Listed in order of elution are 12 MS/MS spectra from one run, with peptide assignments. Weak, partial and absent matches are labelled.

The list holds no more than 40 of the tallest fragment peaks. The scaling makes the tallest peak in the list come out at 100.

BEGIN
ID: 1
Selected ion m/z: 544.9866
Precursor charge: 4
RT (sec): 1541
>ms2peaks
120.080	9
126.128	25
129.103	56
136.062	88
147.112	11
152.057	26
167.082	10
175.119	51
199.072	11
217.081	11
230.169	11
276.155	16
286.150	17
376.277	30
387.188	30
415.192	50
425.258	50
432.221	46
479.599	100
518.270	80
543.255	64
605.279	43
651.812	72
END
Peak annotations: 175.119 y1 +R, 425.258 y3 +HI, 518.270 y9++, 286.150 b2 +RE, 415.192 b3 +E, 543.255 b4 +Q
Rank 1: REEQTDT[Phospho]SDGESVTHHIR [low]; REEQTDTS[Phospho]DGESVTHHIR [very low]; REEQT[Phospho]DTSDGESVTHHIR [very low]
The fragments leave the site open.

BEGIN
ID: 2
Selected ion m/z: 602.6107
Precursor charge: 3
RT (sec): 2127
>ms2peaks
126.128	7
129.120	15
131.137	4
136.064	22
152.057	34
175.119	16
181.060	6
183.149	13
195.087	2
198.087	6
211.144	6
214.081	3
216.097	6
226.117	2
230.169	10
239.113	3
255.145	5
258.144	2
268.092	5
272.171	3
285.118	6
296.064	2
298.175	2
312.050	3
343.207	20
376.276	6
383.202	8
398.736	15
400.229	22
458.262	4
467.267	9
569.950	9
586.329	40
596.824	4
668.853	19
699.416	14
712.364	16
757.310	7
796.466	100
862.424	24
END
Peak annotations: 175.119 y1 +R, 400.229 y4 +PGA, 586.329 y6 +SV, 699.416 y7 +I, 796.466 y8 +P, 398.736 y8++, 467.267 y9++ +H, 596.824 y12++ +SAT, 668.853 y14++ +GS, 712.364 y15++ +S, 296.064 b2 +S[Phospho]Q, 383.202 y4-NH3, 458.262 y9-H2O++, 198.087 b2-H3PO4, 285.118 b3-H3PO4, 569.950 p-H3PO4+++, 183.149 int(PI-CO), 211.144 int(PI), 216.097 int(QS), 226.117 int(PGA), 239.113 int(TH), 298.175 int(PIS)
Rank 1: S[Phospho]QSSGSSATHPISVPGAR [moderate]; SQS[Phospho]SGSSATHPISVPGAR [very low]
The fragments leave the site open.

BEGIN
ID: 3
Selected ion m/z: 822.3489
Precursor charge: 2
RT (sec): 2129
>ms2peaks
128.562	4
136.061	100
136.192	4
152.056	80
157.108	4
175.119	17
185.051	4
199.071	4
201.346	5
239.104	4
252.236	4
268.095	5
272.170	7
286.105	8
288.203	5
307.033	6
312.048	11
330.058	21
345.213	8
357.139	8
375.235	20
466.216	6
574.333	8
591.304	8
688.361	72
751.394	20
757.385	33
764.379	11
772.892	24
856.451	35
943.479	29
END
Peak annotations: 175.119 y1 +R, 288.203 y2 +L, 375.235 y3 +S, 591.304 y5 +SE, 688.361 y6 +P, 157.108 y1-H2O, 757.385 y7-H3PO4, 856.451 y8-H3PO4, 943.479 y9-H3PO4, 199.071 b2-H2O, 286.105 b3-H2O, 357.139 b4-H2O
Rank 1: ESSANNSVS[Phospho]PSESLR [very high]
Modifications: phosphorylation on S9 | Chemical formula: C61H103N20O31P | Cleavages seen: 5 of 14

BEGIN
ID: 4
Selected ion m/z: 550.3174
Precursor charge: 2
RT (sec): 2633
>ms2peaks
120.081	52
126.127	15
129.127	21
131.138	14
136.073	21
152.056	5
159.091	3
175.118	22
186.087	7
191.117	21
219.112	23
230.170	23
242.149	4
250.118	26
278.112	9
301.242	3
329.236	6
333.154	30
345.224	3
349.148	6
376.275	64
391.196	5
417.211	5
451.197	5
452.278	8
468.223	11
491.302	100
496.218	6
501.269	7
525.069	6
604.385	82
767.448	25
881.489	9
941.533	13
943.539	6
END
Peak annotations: nothing assigned
Rank 1: no peptide assigned

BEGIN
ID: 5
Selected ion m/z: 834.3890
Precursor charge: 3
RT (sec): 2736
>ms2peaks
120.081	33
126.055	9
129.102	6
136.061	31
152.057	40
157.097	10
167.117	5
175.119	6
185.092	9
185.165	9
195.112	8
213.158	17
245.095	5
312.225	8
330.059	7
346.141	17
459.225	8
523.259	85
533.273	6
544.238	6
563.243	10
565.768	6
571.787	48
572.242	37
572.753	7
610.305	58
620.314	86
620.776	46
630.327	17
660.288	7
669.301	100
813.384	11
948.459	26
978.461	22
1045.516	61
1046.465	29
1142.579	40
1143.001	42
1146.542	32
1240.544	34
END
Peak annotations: 175.119 y1 +R, 610.305 y5, 1240.544 y11, 620.776 y11++, 669.301 y12++ +P, 459.225 b4, 978.461 b9, 948.459 y9-H3PO4, 1045.516 y10-H3PO4, 523.259 y10-H3PO4++, 563.243 y10-H2O++, 571.787 y11-H3PO4++, 620.314 y12-H3PO4++, 813.384 b8-H2O, 1146.542 b11-H2O, 157.097 int(SP-CO), 167.117 int(PP-CO), 185.092 int(SP), 195.112 int(PP), 245.095 int(PM[Oxidation]), 346.141 int(PM[Oxidation]T), 120.081 imm(F)
Rank 1: IPM[Oxidation]TPTSSFVSPPPPTAS[Phospho]PHSNR [moderate]; IPM[Oxidation]TPTSSFVSPPPPT[Phospho]ASPHSNR [very low]
The fragments leave the site open.

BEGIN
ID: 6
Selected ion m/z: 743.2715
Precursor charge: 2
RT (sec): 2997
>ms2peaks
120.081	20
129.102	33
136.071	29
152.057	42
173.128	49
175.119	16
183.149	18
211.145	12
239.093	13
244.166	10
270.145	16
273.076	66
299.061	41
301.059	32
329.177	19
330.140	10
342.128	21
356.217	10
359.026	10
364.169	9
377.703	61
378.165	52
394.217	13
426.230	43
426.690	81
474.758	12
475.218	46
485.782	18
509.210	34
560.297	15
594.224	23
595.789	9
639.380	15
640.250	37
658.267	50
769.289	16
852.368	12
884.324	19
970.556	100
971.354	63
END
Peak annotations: 175.119 y1 +R, 509.210 y4 +SSC[Carbamidomethyl], 640.250 y5 +M, 769.289 y6 +E, 884.324 y7 +D, 971.354 y8 +S, 594.224 y10-H3PO4++, 270.145 b3-H3PO4, 173.128 a2, 120.081 imm(F)
Rank 1: SLS[Phospho]FSDEMSSC[Carbamidomethyl]R [moderate]; S[Phospho]LSFSDEMSSC[Carbamidomethyl]R [very low]
The fragments leave the site open.

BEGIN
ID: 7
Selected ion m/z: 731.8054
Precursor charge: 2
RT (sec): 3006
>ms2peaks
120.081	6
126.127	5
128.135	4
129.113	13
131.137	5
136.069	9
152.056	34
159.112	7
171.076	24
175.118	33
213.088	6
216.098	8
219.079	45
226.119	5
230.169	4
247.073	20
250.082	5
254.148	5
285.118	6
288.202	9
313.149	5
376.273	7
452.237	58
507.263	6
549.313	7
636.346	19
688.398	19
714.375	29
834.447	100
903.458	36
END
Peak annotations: 175.118 y1 +R, 288.202 y2 +I, 549.313 y4 +NF, 636.346 y5 +S, 834.447 y7 +PT, 247.073 b2 +DM, 903.458 y8-H3PO4, 452.237 y8-H3PO4++, 219.079 a2, 216.098 int(SQ), 120.081 imm(F), 129.113 imm(R)
Rank 1: DMSQS[Phospho]PTSNFIR [very high]
Modifications: phosphorylation on S5 | Chemical formula: C57H92N17O24PS | Cleavages seen: 6 of 11

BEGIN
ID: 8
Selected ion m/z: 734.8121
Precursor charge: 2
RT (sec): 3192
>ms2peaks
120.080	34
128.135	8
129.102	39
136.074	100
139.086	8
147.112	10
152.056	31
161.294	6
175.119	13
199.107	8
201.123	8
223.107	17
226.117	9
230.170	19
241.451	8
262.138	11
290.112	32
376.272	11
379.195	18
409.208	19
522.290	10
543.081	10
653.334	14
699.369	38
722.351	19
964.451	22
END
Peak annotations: 147.112 y1 +K, 262.138 y2 +D, 409.208 y3 +F, 522.290 y4 +L, 653.334 y5 +M, 129.102 y1-H2O, 722.351 y6-H3PO4, 964.451 y8-H3PO4, 290.112 b3-H2O, 223.107 a2, 120.080 imm(F), 136.074 imm(Y)
Rank 1: YSGVNQS[Phospho]MLFDK [very high]
Modifications: phosphorylation on S7 | Chemical formula: C61H94N15O23PS | Cleavages seen: 5 of 11

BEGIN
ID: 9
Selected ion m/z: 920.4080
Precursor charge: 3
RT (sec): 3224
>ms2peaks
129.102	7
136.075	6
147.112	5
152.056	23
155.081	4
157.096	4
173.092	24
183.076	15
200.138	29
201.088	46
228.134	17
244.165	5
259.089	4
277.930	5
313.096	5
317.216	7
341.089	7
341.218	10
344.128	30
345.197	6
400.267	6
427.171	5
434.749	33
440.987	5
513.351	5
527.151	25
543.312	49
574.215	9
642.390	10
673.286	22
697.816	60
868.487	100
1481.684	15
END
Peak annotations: 147.112 y1 +K, 244.165 y2 +P, 400.267 y3 +R, 513.351 y4 +I, 642.390 y5 +E, 868.487 y7 +PE, 434.749 y7++, 697.816 y11++, 1481.684 y12 +S, 201.088 b2 +EA, 129.102 y1-H2O, 183.076 b2-H2O, 173.092 a2, 313.096 int(PY[Phospho]-CO), 341.089 int(PY[Phospho]), 344.128 int(PMD), 527.151 int(PY[Phospho]AD), 574.215 int(PMDTE), 673.286 int(PMDTEV), 136.075 imm(Y)
Rank 1: EALPMDTEVYESPY[Phospho]ADPEEIRPK [high]
Modifications: phosphorylation on Y14 | Chemical formula: C118H180N27O45PS | Cleavages seen: 9 of 22

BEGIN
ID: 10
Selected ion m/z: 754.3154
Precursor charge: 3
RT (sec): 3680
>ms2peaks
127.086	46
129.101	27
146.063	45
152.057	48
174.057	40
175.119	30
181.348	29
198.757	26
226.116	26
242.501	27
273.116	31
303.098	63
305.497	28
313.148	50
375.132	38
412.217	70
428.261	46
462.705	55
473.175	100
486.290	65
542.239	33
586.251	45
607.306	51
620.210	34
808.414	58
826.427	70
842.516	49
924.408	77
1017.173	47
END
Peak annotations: 486.290 y4, 924.408 y8, 462.705 y8++, 174.057 b1 +[Acetyl]-M, 303.098 b2 +E, 129.101 y1-H2O, 826.427 y8-H3PO4, 586.251 b5-H2O, 146.063 a1, 273.116 int(ASN), 375.132 int(MQD)
Rank 1: [Acetyl]-MESTLSASNMQDPSSS[Phospho]PLEK [low]; [Acetyl]-MESTLSASNMQDPSS[Phospho]SPLEK [very low]
The fragments leave the site open.

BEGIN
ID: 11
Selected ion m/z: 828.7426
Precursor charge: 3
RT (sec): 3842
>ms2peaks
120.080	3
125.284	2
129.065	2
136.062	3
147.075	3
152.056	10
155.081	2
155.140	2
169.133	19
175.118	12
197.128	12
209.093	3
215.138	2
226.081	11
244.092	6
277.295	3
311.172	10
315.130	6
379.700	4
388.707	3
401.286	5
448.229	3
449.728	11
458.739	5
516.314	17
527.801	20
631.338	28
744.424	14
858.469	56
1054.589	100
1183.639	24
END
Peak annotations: 175.118 y1 +R, 401.286 y3 +LI, 516.314 y4 +D, 631.338 y5 +D, 744.424 y6 +I, 858.469 y7 +N, 1054.589 y9 +PV, 527.801 y9++, 1183.639 y10 +E, 244.092 b3-H3PO4, 315.130 b4-H3PO4, 147.075 a2, 169.133 int(PV-CO), 197.128 int(PV), 215.138 int(TI), 311.172 int(PNV), 448.229 int(PNVH)
Rank 1: SSS[Phospho]APNVHINTIEPVNIDDLIR [very low]; SS[Phospho]SAPNVHINTIEPVNIDDLIR [very low]; S[Phospho]SSAPNVHINTIEPVNIDDLIR [very low]; SSSAPNVHINT[Phospho]IEPVNIDDLIR [very low]
The fragments leave the site open.

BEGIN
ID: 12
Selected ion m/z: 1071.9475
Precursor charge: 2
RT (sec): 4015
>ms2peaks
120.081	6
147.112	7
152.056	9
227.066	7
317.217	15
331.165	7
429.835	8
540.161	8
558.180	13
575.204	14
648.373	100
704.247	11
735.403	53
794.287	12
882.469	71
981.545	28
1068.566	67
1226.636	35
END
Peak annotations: 147.112 y1 +K, 317.217 y3 +GL, 648.373 y6 +PSF, 735.403 y7 +S, 882.469 y8 +F, 981.545 y9 +V, 1068.566 y10 +S, 1226.636 y12 +SA, 575.204 b5-H3PO4, 704.247 b6-H3PO4, 120.081 imm(F)
Rank 1: FDS[Phospho]NEEDSASVFSPSFGLK [very high]
Modifications: phosphorylation on S3 | Chemical formula: C91H132N21O37P | Cleavages seen: 8 of 18

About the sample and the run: The sample was taken from Homo sapiens. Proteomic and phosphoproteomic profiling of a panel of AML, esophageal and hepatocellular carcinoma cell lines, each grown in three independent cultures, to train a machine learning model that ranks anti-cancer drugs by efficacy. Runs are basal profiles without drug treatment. Conditions of this sample: material: cancer cell line. Protease: trypsin. Instrument used: Q Exactive Plus.